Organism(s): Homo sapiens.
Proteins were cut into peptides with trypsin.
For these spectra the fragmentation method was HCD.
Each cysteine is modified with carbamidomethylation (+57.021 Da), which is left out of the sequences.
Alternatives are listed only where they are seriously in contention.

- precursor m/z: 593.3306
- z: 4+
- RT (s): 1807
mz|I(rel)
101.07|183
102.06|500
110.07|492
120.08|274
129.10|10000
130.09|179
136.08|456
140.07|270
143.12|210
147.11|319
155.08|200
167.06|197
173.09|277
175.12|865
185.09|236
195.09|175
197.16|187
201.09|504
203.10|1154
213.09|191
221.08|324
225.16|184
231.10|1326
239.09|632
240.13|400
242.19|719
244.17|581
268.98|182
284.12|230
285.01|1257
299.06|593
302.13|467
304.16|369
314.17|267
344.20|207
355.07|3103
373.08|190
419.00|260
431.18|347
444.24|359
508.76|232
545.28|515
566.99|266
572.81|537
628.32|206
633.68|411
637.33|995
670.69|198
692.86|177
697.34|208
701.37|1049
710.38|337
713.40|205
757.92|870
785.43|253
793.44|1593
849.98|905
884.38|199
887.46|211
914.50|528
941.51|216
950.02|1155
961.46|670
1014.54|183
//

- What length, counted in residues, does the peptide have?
  20 amino acid residues.

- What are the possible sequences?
  LKTEAEIALKEKEAENERLR (99%)

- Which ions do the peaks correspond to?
  793.44 (y13^2+), 950.02 (y16^2+), 701.37 (y11^2+), 637.33 (y10^2+), 849.98 (y14^2+), 757.92 (y12^2+), 175.12 (y1), 242.19 (b2), 572.81 (y9^2+), 914.50 (y15^2+), 102.06 (immonium E), 302.13 (int(TEA)), 633.68 (y16^3+), 444.24 (y7^2+), 431.18 (int(TEAE)), 710.38 (y18^3+), 314.17 (int(AEI)), 566.99 (y14^3+), 508.76 (y8^2+), 284.12 (int(TEA-H2O)), 941.51 (y16-NH3^2+), 887.46 (y7), 344.20 (y5^2+), 628.32 (y10-H2O^2+), 225.16 (b2-NH3), 1014.54 (y17^2+), 692.86 (y11-NH3^2+)

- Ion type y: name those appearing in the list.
  y1, y5, y7, y8, y9, y10, y11, y12, y13, y14, y15, y16, y17 and y18.

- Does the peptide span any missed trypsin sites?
  Cleavage did not occur after K2, K10, K12 and R18; the total is 4.